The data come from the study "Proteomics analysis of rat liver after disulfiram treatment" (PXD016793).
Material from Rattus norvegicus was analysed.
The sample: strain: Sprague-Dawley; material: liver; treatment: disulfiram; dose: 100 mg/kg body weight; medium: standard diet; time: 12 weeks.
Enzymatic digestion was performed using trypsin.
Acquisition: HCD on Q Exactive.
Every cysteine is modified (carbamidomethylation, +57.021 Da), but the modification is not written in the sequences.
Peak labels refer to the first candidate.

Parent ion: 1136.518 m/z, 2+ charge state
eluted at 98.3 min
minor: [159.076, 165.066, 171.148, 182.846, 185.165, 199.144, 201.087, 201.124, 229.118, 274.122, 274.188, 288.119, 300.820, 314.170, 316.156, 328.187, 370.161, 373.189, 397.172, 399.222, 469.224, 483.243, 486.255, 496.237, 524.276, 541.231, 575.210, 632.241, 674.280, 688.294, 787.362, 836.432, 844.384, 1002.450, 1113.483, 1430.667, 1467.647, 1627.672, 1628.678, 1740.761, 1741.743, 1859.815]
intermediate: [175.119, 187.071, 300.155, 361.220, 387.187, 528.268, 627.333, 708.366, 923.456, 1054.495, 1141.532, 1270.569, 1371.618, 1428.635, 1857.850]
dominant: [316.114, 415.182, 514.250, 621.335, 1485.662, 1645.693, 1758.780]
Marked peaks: a2 at 159.08, int. VV-CO at 171.15, y1 at 175.12, b2 at 187.07, int. VV at 199.14, int. AE at 201.09, int. EV-CO at 201.12, int. EV at 229.12, int. LC at 274.12, y2 at 274.19, a3 at 288.12, int. AEV at 300.16, b3 at 316.11, int. EVV at 328.19, y3 at 361.22, int. VLC at 373.19, a4 at 387.19, b4-H2O at 397.17, int. AEVV at 399.22, b4 at 415.18, a5 at 486.26, b5-H2O at 496.24, b5 at 514.25, y4 at 524.28, y5 at 621.34, b6 at 627.33, y6 at 708.37, b7 at 787.36, y7 at 836.43, b8 at 844.38, y8 at 923.46, b10 at 1002.45, y9 at 1054.50, b11-H2O at 1113.48, y10 at 1141.53, y11 at 1270.57, y12 at 1371.62, y13 at 1428.64, y14-H2O at 1467.65, y14 at 1485.66, y15-H2O at 1627.67, y15-NH3 at 1628.68, y15 at 1645.69, y16-H2O at 1740.76, y16-NH3 at 1741.74, y16 at 1758.78, y17 at 1857.85
Top candidate: DAEVVLCGGTESMSQSPYSVR, 0.99
PTMs: only the fixed ones
Calculated monoisotopic mass: 2271.0147 Da
Matched intensity: 93%
Bond coverage: 19 of 20
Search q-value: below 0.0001
From protein: 3-ketoacyl-CoA thiolase, mitochondrial (Acaa2, P13437)
Position in protein: 110-130
Species: Rattus norvegicus
Measured neutral mass: 2271.021 Da
Order not shown by the fragments: D1-A2